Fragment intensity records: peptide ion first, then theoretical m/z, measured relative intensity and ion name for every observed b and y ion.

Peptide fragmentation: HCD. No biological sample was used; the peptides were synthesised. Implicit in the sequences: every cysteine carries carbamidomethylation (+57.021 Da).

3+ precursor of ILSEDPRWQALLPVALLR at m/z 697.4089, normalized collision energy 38
175.119	10	y1
227.175	9	b2
288.203	1	y2
314.207	1	b3
334.726	2	y6^2
401.287	1	y3
472.324	5	y4
558.277	1	b5
571.393	3	y5
598.807	1	b10^2
668.445	26	y6
766.975	100	y13^2
781.529	6	y7
894.614	3	y8
932.526	10	y16^2
965.651	4	y9
989.068	3	y17^2
1093.709	2	y10
1196.606	4	b10
1279.788	4	y11
1309.690	1	b11

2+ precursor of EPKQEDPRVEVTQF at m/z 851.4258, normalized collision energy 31
166.086	4	y1
227.103	1	b2
294.145	8	y2
355.198	3	b3
395.193	5	y3
494.261	1	y4
540.278	1	b9^2
612.299	1	b5
704.857	5	b12^2
722.372	1	y6
727.326	6	b6
738.378	5	y12^2
768.886	2	b13^2
786.904	6	y13^2
878.473	1	y7
975.526	100	y8
1079.548	1	b9
1090.553	3	y9
1208.591	2	b10
1219.595	5	y10
1307.659	2	b11
1347.654	9	y11
1408.707	2	b12
1475.749	2	y12

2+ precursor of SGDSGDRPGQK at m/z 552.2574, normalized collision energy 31
145.061	43	b2
147.113	47	y1
260.088	51	b3
422.717	100	y8^2
429.246	17	y4
480.231	54	y9^2
508.741	19	y10^2
585.347	47	y5
700.374	13	y6
757.395	65	y7
829.344	14	b9
844.427	48	y8
957.402	18	b10

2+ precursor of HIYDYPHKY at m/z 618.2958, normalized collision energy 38
182.081	8	y1
251.150	100	b2
310.176	65	y2
414.214	7	b3
447.235	32	y3
529.241	40	b4
544.288	46	y4
692.304	35	b5
707.351	14	y5
789.357	10	b6
822.378	10	y6
985.441	16	y7
1098.526	5	y8

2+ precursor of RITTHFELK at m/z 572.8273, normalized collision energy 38
147.113	87	y1
260.197	27	y2
305.177	94	b5^2
378.711	37	b6^2
389.239	5	y3
443.233	58	b7^2
472.288	33	b4
499.775	8	b8^2
536.308	7	y4
609.347	100	b5
756.415	15	b6
885.458	39	b7

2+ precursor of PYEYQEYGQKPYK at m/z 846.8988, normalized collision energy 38
147.113	18	y1
261.123	100	b2
310.176	26	y2
390.166	73	b3
407.229	73	y3
535.324	25	y4
553.229	11	b4
720.404	18	y6
883.467	20	y7
1012.510	15	y8
1140.568	12	y9
1303.632	11	y10

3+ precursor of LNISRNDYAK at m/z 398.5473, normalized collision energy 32
147.113	100	y1
218.150	21	y2
228.134	20	b2
381.213	14	y3
427.212	28	y7^2
483.754	35	y8^2
540.775	18	y9^2
853.416	17	y7

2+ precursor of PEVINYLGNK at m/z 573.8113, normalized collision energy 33
147.113	24	y1
227.103	100	b2
261.156	10	y2
318.177	27	y3
326.171	45	b3
431.261	18	y4
439.255	5	b4
553.298	7	b5
594.325	12	y5
708.367	30	y6
716.361	9	b6
821.452	36	y7
829.445	2	b7
886.467	2	b8
920.520	45	y8
1049.563	27	y9

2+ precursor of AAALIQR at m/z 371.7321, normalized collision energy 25
143.081	51	b2
175.119	30	y1
214.119	28	b3
265.176	6	y4^2
300.695	3	y5^2
303.178	17	y2
327.203	5	b4
336.214	2	y6^2
416.262	70	y3
440.287	2	b5
600.383	100	y5
671.420	12	y6